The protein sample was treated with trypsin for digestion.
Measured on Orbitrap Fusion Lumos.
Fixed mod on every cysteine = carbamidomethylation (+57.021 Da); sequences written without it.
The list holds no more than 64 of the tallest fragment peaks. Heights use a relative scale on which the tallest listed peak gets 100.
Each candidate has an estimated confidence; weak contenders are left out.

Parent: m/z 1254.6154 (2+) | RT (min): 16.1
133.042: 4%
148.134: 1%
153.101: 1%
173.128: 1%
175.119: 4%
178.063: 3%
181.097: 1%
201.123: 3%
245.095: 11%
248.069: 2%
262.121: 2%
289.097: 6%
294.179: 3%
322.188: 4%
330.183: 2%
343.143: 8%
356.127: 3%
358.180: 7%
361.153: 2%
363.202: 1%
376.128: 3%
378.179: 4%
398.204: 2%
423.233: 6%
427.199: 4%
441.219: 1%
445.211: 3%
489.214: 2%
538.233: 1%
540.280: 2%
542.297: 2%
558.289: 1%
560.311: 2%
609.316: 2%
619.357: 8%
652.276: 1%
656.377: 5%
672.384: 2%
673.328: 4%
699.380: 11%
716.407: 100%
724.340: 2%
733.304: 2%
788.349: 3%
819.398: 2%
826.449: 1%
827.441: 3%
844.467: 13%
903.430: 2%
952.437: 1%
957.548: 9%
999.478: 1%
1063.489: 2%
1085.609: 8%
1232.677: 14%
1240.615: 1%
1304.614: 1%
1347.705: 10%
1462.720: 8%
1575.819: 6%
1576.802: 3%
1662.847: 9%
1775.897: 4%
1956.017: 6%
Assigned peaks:
| m/z | ion |
|---|---|
| 175.119 | y1 +R |
| 322.188 | y2 +F |
| 423.233 | y3 +T |
| 619.357 | y5 +PV |
| 716.407 | y6 +P |
| 844.467 | y7 +Q |
| 957.548 | y8 +L |
| 1085.609 | y9 +Q |
| 1232.677 | y10 +F |
| 1347.705 | y11 +D |
| 1462.720 | y12 +D |
| 1575.819 | y13 +L |
| 1662.847 | y14 +S |
| 201.123 | b2 +LS |
| 361.153 | b3 +C |
| 489.214 | b4 +Q |
| 733.304 | b6 +PM[+15.9949] |
| 699.380 | y6-NH3 |
| 826.449 | y7-H2O |
| 827.441 | y7-NH3 |
| 1956.017 | y17-CH4SO |
| 343.143 | b3-H2O |
| 173.128 | a2 |
| 245.095 | internal PM[+15.9949] |
| 248.069 | internal SC |
| 289.097 | internal CQ |
| 294.179 | internal PPV |
| 358.180 | internal PM[+15.9949]L |
| 376.128 | internal SCQ |
| 445.211 | internal PM[+15.9949]LS |
| 542.297 | internal PPVTF |
| 133.042 | immonium C(cam) |
Interpretation: LSCQPM[+15.9949]LSLDDFQLQPPVTFR
How sure: 0.99
Formula: C111H174N28O34S2; Intensity explained: 80%; Bond coverage: 17 of 20; Order not fixed by the main ion series: L1-S2, P5-M6, P17-V18